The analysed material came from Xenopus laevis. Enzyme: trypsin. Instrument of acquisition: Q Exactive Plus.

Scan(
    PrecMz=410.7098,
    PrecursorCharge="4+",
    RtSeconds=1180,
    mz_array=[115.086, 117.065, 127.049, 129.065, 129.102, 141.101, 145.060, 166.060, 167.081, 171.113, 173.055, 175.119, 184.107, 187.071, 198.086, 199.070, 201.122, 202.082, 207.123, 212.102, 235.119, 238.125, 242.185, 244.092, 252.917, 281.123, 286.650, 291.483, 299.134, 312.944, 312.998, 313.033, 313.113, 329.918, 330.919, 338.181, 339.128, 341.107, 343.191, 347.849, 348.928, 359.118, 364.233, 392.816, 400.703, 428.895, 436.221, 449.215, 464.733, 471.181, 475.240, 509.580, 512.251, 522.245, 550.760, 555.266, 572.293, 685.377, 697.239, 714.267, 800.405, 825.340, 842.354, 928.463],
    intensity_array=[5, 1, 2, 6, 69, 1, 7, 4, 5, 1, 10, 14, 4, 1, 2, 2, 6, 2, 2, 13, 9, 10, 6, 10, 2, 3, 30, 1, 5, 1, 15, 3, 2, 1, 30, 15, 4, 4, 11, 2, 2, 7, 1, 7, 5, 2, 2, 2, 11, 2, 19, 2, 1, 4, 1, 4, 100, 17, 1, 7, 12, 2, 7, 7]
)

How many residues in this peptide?
The peptide has 15 residues.

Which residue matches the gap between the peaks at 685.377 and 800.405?
Subtraction gives 115.028, which matches the residue mass of aspartate (D) (115.027).

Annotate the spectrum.
572.293 y4, 286.650 y4++, 475.240 y3, 685.377 y5, 338.181 y2, 175.119 y1, 212.102 internal-PN, 800.405 y6, 343.191 y5++, 464.733 y8++, 238.125 y3++, 173.055 internal-GN[Deamidated], 244.092 internal-N[Deamidated]GA, 235.119 internal-PH, 359.118 internal-N[Deamidated]GAD, 928.463 y8, 145.060 internal-SG, 242.185 b2, 129.065 internal-GA, 400.703 y6++, 299.134 internal-PNS, 555.266 y4-NH3, 522.245 y9++, 184.107 internal-PN-CO, 281.123 internal-PNS-H2O, 127.049 internal-SG-H2O, 202.082 internal-NS, 509.580 y14+++, 471.181 internal-PNSGN[Deamidated], 436.221 y7++, 207.123 internal-PH-CO, 117.065 internal-SG-CO, 550.760 y10++, 187.071 internal-AD

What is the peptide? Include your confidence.
LKPNSGN[Deamidated]GADLPHYR
Est. probability: 98%

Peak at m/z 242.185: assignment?
m/z 242.185 is identified as b2, representing the first 2 residues (LK), charge 1+.

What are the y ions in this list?
y1, y2, y3, y4, y5, y6, y7, y8, y9, y10 and y14.